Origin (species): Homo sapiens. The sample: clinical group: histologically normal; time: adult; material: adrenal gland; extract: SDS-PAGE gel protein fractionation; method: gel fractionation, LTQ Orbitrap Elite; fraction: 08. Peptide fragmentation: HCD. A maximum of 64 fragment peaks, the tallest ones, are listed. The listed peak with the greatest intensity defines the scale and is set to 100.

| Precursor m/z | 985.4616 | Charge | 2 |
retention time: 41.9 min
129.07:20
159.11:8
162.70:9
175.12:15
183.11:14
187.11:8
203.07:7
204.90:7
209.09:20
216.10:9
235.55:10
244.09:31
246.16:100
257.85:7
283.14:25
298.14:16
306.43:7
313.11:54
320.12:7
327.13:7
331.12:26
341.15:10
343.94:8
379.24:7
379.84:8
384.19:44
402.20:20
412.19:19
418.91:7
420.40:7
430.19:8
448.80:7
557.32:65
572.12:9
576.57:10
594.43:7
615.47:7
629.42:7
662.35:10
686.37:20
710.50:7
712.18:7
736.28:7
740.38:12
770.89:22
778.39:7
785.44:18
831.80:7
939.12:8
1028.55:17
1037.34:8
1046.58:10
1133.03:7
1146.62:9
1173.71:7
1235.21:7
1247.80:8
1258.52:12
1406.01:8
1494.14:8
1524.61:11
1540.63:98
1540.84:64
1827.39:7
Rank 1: GADSVPANTENEVEPVDAR
Match probability: 90%
Calculated mass: 1968.9025 Da; Intensity explained: 33%; Backbone bonds with an ion: 6 of 18; Protein's organism: Homo sapiens; Order not fixed by the main ion series: G1-A2, P6-D17
Fragment annotation: b2 129.07, y1 175.12, a3 216.10, b3 244.09, y2 246.16, internal-PAN 283.14, b4-H2O 313.11, b4 331.12, internal-PANT 384.19, b5-H2O 412.19, b5 430.19